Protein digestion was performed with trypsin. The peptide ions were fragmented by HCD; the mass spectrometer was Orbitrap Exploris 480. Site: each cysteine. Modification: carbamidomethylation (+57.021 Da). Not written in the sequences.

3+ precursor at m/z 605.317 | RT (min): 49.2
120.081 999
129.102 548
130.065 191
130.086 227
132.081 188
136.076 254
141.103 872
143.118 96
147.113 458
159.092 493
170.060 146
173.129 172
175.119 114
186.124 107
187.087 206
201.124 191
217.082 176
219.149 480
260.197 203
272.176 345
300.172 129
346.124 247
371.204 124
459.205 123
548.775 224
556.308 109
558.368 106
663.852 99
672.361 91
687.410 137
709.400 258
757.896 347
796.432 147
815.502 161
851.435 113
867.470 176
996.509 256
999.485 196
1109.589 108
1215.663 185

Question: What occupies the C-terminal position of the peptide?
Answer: Lysine, symbol K.

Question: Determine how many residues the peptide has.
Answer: Number of residues: 16.

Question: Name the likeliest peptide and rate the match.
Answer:
#1 LWGNQGDEVKEGQIIK	confident

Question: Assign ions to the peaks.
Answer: 147.113 = y1, 260.197 = y2, 558.368 = y5, 687.410 = y6, 815.502 = y7, 1215.663 = y11, 672.361 = y12++, 757.896 = y14++, 300.172 = b2, 129.102 = y1-H2O, 130.086 = y1-NH3, 663.852 = y12-NH3++, 272.176 = a2, 159.092 = Imm-W

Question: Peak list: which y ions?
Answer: y1, y2, y5, y6, y7, y11, y12 and y14.

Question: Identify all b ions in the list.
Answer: b2.

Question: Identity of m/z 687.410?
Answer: The ion at m/z 687.410 is y6, corresponding to the last 6 residues (EGQIIK), charge 1+.

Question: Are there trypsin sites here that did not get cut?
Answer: Yes; the enzyme missed 1, after K10.